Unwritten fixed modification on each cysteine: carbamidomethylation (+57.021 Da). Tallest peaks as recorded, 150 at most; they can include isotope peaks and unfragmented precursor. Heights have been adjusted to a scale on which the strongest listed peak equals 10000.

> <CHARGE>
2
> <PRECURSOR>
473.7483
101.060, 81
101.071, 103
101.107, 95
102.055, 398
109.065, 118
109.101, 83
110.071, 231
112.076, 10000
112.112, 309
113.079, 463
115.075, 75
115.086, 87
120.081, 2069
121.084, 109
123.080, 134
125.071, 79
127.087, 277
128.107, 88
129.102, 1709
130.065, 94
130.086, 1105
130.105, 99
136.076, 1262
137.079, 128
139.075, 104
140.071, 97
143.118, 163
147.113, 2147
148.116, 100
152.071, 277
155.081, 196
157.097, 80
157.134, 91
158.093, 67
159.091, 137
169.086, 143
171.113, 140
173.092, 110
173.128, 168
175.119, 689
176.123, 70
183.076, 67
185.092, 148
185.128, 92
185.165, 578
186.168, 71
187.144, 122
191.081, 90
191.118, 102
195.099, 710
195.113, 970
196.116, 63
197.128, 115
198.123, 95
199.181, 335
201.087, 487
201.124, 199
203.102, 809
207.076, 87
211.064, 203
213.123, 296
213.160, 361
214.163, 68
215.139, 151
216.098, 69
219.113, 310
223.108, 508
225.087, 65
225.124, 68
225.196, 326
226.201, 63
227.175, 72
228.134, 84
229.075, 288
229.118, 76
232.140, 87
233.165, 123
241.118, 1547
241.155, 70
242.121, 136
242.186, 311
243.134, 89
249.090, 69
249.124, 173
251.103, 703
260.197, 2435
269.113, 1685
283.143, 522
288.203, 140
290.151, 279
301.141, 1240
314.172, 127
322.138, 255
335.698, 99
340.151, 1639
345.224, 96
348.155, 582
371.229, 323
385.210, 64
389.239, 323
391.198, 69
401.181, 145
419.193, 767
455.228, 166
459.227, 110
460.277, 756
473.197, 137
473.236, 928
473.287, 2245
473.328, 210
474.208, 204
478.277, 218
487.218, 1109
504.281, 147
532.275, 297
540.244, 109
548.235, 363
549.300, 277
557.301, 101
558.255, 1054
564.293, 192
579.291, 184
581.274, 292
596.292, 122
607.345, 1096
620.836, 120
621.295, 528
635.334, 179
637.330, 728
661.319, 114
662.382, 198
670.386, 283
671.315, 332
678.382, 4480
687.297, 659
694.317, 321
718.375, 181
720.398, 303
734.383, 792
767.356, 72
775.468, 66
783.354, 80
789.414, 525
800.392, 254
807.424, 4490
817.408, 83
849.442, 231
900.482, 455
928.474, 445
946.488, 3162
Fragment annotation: 147.113: y(1); 260.197: y(2); 389.239: y(3); 460.277: y(4); 607.345: y(5); 225.124: b(2); 340.151: b(3); 487.218: b(4); 558.255: b(5); 687.297: b(6); 129.102: y(1)-H2O; 130.086: y(1)-NH3; 242.186: y(2)-H2O; 371.229: y(3)-H2O; 322.138: b(3)-H2O; 540.244: b(5)-H2O; 783.354: b(7)-NH3; 197.128: a(2); 459.227: a(4); 946.488: prec; 314.172: int. AEL; 348.155: int. FAE; 101.071: Q immonium; 101.107: K immonium; 102.055: E immonium; 120.081: F immonium; 121.084: F immonium isotope; 130.105: y(1)-H2O isotope; 148.116: y(1) isotope
What it could be:
1. (-17.03)-QLDFAELK (confidence 99%)
Calculated mass: 945.4807 Da
Explained intensity: 29%
Bonds covered: 6 of 7
Order not fixed by the main ion series: Q1-L2

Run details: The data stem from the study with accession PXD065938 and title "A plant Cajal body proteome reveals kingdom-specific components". The sample was prepared from Nicotiana benthamiana. The sample: material: leaf nuclear fractions and isolated Cajal bodies; extract: fluorescence-activated sorted nuclei and particles, crosslink reversed; method: label-free, Orbitrap Exploris 480, top20 HCD; pooled peak list. The enzyme used for digestion was trypsin. These are deconvoluted peaks, so an ion of higher charge, the precursor included, can appear at its 1+ m/z.